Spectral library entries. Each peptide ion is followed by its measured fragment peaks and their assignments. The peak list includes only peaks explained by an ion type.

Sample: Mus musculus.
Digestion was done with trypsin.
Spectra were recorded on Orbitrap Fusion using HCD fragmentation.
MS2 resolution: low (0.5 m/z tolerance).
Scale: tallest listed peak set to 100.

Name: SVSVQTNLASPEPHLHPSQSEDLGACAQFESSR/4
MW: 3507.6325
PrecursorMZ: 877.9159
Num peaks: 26
159.08 100 a_2
175.13 16 y_1
187.17 53 b_2
256.14 28 b_3-18
274.08 29 b_3
349.26 26 y_3
355.23 41 b_4-18
478.26 38 y_4
625.32 83 y_5
626.34 29 y_5 M+1
753.43 50 y_6
754.52 26 y_6 M+1
766.34 16 y_21^3+
824.44 52 y_7
873.48 42 prec-18^4+
927.45 74 y_8
928.49 33 y_8 M+1
998.51 29 y_9
1055.49 64 y_10
1066.60 31 b_11-18
1148.71 40 y_21^2+
1256.43 18 b_24^2+
1261.86 40 y_23^2+
1283.62 15 y_12
1305.29 32 y_24^2+
1340.88 26 y_25^2+
Match confidence: 99%

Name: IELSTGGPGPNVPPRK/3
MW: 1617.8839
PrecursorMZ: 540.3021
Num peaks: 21
129.12 35 y_1-18
147.09 20 y_1
215.15 74 a_2
243.13 100 b_2
369.12 14 b_8-18^2+
481.53 65 y_9^2+
497.39 99 y_4
498.39 30 y_4 M+1
632.55 75 y_13^2+
689.13 81 y_14^2+
753.65 28 y_15^2+
807.48 17 y_7
864.53 14 y_8
961.56 18 y_9
962.64 6 y_9 M+1
1018.60 6 y_10
1019.52 3 y_10 M+1
1075.61 9 y_11
1076.59 3 y_11 M+1
1176.74 4 y_12
1177.65 3 y_12 M+1
Match confidence: 99%